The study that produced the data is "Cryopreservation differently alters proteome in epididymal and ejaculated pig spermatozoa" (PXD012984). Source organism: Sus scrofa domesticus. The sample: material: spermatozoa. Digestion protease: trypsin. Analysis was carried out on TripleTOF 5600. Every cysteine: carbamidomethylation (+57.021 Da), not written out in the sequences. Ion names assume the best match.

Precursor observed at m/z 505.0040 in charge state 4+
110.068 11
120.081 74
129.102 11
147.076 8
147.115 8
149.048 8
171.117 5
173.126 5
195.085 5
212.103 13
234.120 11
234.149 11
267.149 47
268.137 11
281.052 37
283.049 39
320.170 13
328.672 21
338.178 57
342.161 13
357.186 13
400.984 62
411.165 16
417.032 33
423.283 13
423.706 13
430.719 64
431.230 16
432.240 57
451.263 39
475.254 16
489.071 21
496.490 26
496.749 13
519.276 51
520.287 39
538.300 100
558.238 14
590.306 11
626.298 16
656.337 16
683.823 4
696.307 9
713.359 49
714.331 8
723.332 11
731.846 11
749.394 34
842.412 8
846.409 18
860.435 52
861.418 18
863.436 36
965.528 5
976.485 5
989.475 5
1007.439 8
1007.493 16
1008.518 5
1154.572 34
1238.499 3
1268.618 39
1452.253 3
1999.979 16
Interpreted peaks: 147.115 [y1], 234.149 [y2], 432.240 [y4], 519.276 [y5], 656.337 [y6], 328.672 [y6^2], 713.359 [y7], 357.186 [y7^2], 860.435 [y8], 430.719 [y8^2], 1007.493 [y9], 1154.572 [y10], 1268.618 [y11], 338.178 [b3], 451.263 [b4], 538.300 [b5], 749.394 [b7], 863.436 [b8], 129.102 [y1-H2O], 842.412 [y8-H2O], 989.475 [y9-H2O], 626.298 [y11-NH3^2], 731.846 [y13-NH3^2], 320.170 [b3-H2O], 520.287 [b5-H2O], 846.409 [b8-NH3], 423.706 [b8-NH3^2], 496.749 [b9-H2O^2], 173.126 [a2], 212.103 [int PN], 120.081 [immonium F]
Rank 1: SLHLSPNNFFFGHSPTSK
Assignment confidence: 99%
PTMs: none
Molecular formula: C93H133N25O26
Theoretical neutral mass: 2015.9854 Da
Explained intensity: 64%
Backbone bonds with an ion: 13 of 17
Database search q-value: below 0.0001
From protein: Beta-hexosaminidase subunit beta (HEXB, Q29548)
Residues: 45-62
Organism: Sus scrofa
Observed mass: 2015.987 Da
Order taken from the database: S1-H3, P6-N7, P15-T16